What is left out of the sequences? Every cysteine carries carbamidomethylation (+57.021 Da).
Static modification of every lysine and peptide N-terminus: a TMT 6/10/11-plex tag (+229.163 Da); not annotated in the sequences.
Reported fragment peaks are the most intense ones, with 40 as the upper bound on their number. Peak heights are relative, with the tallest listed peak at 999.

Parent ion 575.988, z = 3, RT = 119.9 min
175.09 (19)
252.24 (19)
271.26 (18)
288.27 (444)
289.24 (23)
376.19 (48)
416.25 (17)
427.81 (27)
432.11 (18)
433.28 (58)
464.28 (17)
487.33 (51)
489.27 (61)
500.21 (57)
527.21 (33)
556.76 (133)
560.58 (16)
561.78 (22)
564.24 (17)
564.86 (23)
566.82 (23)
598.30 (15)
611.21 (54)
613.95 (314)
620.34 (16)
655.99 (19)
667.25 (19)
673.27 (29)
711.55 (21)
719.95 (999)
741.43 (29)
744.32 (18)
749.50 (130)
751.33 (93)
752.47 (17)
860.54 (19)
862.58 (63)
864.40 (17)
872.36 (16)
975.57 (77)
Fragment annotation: 288.27 -> y2, 500.21 -> y4, 751.33 -> y6, 376.19 -> y6^2, 489.27 -> y8^2, 487.33 -> b3, 749.50 -> b5, 862.58 -> b6, 975.57 -> b7, 556.76 -> b8^2, 613.95 -> b9^2, 719.95 -> b11^2, 752.47 -> y6 13C
Peptide matches:
  GSLFDILHNPDIR (confident)
PTMs: only the fixed ones
Molecular formula: C75[13C]4H125N20[15N]O22
Theoretical neutral mass: 1724.9413 Da
Matched intensity: 80%
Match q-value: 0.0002
From protein: Serine/threonine-protein kinase CTR1 (PAPYR_3744, A0ABQ8ULF4)
Protein positions: 492-504
Neutral mass: 1724.942 Da

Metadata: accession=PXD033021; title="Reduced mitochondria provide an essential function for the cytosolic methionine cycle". Species: Paratrimastix pyriformis. The sample: material: cells; tmt channels: differential centrifugation subcellular fractions (LOPIT). The sample was digested using trypsin. MS instrument: Orbitrap Fusion | fragmentation: CID. Low-resolution MS/MS; allow 0.5 m/z on fragment masses.